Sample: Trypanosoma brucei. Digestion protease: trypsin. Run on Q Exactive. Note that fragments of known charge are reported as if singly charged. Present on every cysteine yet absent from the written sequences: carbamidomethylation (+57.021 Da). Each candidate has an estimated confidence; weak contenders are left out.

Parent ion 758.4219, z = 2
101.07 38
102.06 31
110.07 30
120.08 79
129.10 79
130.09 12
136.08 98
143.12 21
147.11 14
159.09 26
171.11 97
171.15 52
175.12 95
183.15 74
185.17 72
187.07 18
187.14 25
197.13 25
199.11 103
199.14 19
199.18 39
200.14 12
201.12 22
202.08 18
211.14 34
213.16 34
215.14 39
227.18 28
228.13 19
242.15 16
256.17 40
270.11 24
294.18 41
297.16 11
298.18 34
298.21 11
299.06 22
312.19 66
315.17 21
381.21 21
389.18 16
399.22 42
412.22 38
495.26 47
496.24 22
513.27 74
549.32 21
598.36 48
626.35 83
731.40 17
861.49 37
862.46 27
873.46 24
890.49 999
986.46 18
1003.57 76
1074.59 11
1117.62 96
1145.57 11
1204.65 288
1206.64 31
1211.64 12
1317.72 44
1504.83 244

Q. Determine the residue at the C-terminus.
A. Arginine (R).

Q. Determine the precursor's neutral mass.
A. 1514.829 Da, calculated as (m/z − 1.00728) × 2.

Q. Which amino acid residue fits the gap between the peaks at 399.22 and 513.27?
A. It works out to 114.05, which fits asparagine (N) (residue mass 114.04).

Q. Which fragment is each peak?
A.
175.12 y1 +R
549.32 y4 +QFV
890.49 y7 +PML
1003.57 y8 +I
1117.62 y9 +N
1204.65 y10 +S
1317.72 y11 +I
199.11 b2 +TP
312.19 b3 +I
399.22 b4 +S
513.27 b5 +N
626.35 b6 +I
873.46 y7-NH3
294.18 b3-H2O
381.21 b4-H2O
495.26 b5-H2O
496.24 b5-NH3
171.11 a2
598.36 a6
183.15 internal PI-CO
200.14 internal NI-CO
201.12 internal IS
202.08 internal SN
211.14 internal PI
228.13 internal NI
242.15 internal LQ
297.16 internal ISN-H2O
298.18 internal PIS
315.17 internal ISN
412.22 internal PISN
101.07 imm Q
120.08 imm F

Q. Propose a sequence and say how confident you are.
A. TPISNIPMLQFVR (99%)

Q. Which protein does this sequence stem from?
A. Uncharacterized protein (Tb08.6H23.50, Q57U65), residues 318 to 330.